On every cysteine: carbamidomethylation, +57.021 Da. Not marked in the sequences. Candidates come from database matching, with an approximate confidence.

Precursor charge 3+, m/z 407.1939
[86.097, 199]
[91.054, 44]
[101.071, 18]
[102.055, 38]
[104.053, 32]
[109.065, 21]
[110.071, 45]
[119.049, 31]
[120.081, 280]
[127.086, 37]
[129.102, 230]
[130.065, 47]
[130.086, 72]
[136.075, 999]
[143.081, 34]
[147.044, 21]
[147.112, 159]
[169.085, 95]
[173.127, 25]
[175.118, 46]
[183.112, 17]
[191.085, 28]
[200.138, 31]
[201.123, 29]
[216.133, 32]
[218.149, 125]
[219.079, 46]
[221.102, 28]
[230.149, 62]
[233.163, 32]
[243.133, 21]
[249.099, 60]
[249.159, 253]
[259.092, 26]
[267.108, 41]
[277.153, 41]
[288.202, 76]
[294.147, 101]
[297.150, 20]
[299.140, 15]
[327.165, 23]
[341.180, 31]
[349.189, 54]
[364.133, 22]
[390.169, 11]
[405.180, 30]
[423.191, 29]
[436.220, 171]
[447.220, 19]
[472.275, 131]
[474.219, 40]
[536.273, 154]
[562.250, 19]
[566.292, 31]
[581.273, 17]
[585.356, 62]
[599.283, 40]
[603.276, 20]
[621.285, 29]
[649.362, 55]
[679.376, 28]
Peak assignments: 147.112 -> y1, 218.149 -> y2, 349.189 -> y3, 436.220 -> y4, 599.283 -> y5, 216.133 -> b2, 474.219 -> b4, 621.285 -> b5, 129.102 -> y1-H2O, 130.086 -> y1-NH3, 200.138 -> y2-H2O, 201.123 -> y2-NH3, 581.273 -> y5-H2O, 327.165 -> b3-H2O, 603.276 -> b5-H2O, 191.085 -> SM-CO internal, 219.079 -> SM internal, 259.092 -> EE internal, 102.055 -> Imm-E, 104.053 -> Imm-M, 120.081 -> Imm-F, 136.075 -> Imm-Y
Shortlist:
  SKEEFYSMAK (0.99)
Modifications: none
Monoisotopic mass: 1218.5591 Da
Backbone bonds with an ion: 7 of 9
From protein: Villin-like protein (Vill, Q91YD6)
Residues whose order the peaks leave open: S1-K2

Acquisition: Source species: Mus musculus. Sample details: strain: Pkd1 flox/flox; Pax8rtTA; TetOCre; material: primary kidney cell culture; extract: anti-Anks3 immunoprecipitate, 75 kDa gel band. Enzymatic digestion was performed using trypsin. Mass spectrometer: Q Exactive Plus.